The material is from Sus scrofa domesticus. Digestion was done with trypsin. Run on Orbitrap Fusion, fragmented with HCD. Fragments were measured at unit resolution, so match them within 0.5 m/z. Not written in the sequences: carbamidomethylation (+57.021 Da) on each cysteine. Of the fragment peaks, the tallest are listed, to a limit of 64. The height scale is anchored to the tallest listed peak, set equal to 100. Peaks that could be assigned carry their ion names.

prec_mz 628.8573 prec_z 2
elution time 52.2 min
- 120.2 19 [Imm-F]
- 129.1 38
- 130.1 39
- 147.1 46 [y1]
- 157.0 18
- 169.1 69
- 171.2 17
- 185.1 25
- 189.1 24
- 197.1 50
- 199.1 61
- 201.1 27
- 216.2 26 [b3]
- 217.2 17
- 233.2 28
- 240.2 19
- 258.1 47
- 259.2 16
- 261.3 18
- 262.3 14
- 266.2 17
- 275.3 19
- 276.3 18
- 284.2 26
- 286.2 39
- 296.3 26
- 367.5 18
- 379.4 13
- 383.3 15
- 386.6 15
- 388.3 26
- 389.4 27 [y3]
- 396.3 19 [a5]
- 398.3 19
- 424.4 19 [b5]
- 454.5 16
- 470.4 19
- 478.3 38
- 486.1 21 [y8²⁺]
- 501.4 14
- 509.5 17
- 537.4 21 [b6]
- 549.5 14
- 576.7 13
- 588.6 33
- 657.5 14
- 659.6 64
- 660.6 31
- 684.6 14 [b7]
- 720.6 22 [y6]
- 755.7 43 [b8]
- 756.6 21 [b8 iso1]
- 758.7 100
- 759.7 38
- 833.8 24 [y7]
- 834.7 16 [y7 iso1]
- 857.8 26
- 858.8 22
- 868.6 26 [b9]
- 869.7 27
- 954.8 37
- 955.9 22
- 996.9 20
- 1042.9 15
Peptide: SGAAHLFALLEK, probability 99%
Monoisotopic mass: 1255.6925 Da; Mass error: +6.0 ppm; Backbone bonds with an ion: 8 of 11; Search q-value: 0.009; Measured neutral mass: 1255.700 Da; Order taken from the database: S1-A3, L10-E11